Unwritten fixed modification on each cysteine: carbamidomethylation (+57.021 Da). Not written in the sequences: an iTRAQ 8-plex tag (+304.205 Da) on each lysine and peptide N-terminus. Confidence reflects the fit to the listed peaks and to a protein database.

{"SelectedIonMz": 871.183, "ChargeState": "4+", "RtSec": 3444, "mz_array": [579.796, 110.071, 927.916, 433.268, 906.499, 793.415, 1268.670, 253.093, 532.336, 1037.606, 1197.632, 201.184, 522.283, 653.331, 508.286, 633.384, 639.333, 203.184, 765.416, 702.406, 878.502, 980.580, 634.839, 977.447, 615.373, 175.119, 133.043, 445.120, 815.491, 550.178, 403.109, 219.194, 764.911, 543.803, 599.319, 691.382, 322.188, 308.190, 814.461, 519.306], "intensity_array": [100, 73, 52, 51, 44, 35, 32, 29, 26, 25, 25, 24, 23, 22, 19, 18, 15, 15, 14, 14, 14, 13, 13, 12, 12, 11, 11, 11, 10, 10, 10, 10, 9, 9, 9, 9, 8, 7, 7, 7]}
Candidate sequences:
- QVTCLHDFFGDDDVFIACGPEKFR, 99%
Modifications: only the fixed ones | Elemental formula: C142[13C]14H233N39[15N]2O45S2 | Cleavages seen: 17 of 23 | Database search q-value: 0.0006
Interpreted peaks: 175.12: y1, 322.19: y2, 980.58: y5, 1037.61: y6, 519.31: y6²⁺, 1197.63: y7, 599.32: y7²⁺, 1268.67: y8, 634.84: y8²⁺, 691.38: y9²⁺, 764.91: y10²⁺, 433.27: b1, 532.34: b2, 633.38: b3, 793.42: b4, 906.50: b5, 522.28: b6²⁺, 579.80: b7²⁺, 653.33: b8²⁺, 927.92: b13²⁺, 977.45: b14²⁺, 615.37: b3-H2O, 765.42: a4, 878.50: a5, 253.09: internal HD, 403.11: internal GDDD, 110.07: immonium H, 133.04: immonium C(cam)

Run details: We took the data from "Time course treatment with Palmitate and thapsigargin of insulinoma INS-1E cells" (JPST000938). The specimen is from Rattus rattus. Sample details: material: INS-1E insulinoma cells; strain: INS-1E. The digest was prepared with trypsin. Instrument: LTQ Orbitrap Velos, HCD.